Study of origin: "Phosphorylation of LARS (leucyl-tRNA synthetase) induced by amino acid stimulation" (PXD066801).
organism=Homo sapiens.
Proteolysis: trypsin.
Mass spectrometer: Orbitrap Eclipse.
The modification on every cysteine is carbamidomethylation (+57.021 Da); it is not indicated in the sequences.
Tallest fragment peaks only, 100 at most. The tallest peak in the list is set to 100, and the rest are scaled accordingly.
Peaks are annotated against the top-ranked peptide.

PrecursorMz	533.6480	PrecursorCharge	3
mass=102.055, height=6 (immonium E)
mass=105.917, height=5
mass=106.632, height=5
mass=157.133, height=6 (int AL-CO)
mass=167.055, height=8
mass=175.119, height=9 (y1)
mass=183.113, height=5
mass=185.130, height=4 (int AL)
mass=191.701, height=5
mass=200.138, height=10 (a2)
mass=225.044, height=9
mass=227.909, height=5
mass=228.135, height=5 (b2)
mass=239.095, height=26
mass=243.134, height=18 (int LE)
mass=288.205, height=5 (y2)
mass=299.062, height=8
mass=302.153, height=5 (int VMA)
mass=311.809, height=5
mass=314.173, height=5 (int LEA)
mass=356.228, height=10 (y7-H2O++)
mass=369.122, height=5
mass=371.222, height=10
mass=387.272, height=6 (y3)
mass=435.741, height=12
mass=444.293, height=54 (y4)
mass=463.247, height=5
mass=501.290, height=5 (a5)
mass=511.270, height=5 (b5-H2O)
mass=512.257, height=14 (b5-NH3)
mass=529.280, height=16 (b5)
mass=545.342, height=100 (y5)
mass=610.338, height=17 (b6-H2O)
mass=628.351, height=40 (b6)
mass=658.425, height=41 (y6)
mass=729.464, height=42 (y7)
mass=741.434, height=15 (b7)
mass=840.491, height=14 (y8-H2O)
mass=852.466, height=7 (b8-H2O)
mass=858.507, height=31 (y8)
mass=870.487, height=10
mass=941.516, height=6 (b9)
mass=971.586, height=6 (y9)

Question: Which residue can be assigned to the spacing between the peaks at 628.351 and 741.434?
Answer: The distance between the peaks is 113.083, which fits the residue mass of leucine or isoleucine (L/I), 113.084.

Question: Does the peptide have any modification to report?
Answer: No, none to report.

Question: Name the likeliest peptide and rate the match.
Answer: QVVMAVLEALTGVLR
Estimated probability: 99%

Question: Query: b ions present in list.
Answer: b2, b5, b6, b7 and b9.

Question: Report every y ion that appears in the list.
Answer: y1, y2, y3, y4, y5, y6, y7, y8 and y9.

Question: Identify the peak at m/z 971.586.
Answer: The signal at m/z 971.586 is annotated y9: the last 9 residues (LEALTGVLR), charge 1+.